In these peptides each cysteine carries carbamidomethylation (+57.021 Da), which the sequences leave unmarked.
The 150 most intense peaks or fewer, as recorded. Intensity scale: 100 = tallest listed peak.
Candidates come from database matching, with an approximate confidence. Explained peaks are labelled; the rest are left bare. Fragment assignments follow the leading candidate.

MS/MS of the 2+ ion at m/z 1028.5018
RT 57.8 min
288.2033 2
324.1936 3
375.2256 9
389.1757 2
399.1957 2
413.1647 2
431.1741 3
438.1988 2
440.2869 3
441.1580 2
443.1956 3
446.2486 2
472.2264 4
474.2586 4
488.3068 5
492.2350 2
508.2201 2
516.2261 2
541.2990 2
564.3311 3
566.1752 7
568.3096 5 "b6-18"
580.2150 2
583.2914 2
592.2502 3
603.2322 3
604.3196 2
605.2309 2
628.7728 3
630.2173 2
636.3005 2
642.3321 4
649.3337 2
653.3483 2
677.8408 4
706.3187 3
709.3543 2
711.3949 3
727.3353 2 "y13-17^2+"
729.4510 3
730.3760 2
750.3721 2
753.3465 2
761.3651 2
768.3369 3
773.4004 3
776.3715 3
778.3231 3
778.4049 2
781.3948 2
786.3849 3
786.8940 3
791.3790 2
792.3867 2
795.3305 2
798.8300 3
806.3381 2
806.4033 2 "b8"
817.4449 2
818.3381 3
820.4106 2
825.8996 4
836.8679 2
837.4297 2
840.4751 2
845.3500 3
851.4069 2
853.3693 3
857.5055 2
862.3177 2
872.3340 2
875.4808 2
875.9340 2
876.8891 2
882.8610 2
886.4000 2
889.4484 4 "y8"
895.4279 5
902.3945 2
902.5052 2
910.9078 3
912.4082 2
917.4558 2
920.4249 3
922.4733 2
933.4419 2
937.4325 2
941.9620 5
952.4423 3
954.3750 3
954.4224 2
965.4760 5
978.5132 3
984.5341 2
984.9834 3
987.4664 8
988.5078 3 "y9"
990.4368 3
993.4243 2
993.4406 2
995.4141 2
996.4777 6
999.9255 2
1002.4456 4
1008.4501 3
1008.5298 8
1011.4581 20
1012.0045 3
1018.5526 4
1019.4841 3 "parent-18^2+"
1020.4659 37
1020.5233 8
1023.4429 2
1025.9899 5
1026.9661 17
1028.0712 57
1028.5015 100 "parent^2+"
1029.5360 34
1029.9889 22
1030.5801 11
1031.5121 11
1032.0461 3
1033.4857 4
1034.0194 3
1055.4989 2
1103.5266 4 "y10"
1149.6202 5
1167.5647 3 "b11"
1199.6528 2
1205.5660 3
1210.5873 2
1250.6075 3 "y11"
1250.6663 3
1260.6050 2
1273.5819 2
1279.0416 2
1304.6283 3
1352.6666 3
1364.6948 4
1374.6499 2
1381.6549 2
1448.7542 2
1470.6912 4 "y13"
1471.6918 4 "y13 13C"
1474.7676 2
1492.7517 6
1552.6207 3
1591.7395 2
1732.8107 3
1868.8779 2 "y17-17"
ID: IGSTNLGYFDVDADNVISR
Estimated confidence: highly likely
PTMs: none
Formula: C89H138N24O32
Calculated monoisotopic mass: 2054.9909 Da
Explained intensity: 19%
Observed mass: 2054.989 Da
Residues whose order the peaks leave open: I1-L6, G7-Y8, D12-R19

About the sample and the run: Sample source (organism): Arabidopsis thaliana. The sample: extract: IgG bead affinity purification, in-gel tryptic digest. Protein digestion was performed with trypsin. The data come from maXis.